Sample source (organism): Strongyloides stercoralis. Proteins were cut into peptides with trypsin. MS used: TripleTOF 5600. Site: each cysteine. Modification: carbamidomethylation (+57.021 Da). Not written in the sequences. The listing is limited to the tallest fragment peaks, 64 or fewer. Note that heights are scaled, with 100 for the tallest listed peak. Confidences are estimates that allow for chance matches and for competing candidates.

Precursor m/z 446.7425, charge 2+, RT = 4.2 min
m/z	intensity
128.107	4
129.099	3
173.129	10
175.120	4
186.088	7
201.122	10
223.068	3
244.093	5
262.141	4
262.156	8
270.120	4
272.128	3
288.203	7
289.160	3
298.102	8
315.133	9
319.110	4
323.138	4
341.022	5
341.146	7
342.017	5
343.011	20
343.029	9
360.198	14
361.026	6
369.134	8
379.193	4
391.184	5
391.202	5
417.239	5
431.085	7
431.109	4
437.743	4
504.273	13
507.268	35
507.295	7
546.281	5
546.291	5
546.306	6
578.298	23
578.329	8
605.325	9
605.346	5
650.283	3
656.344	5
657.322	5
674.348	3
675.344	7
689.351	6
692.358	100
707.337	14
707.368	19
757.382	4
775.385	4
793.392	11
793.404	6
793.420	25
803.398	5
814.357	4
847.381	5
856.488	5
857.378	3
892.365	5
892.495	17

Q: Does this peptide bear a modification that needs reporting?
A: None.

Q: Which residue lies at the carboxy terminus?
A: Arginine, written R.

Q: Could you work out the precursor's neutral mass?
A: It comes to 891.470 Da, via (m/z − 1.00728) × 2.

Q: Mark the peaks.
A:
a2	173.129
y1	175.120
b2	201.122
y2	262.156
prec-H2O++	437.743
y4	504.273
y5	605.325
y6-H2O	674.348
y6-NH3	675.344
y6	692.358
y7-H2O	775.385
y7	793.404

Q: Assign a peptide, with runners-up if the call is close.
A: VTSTLESR - high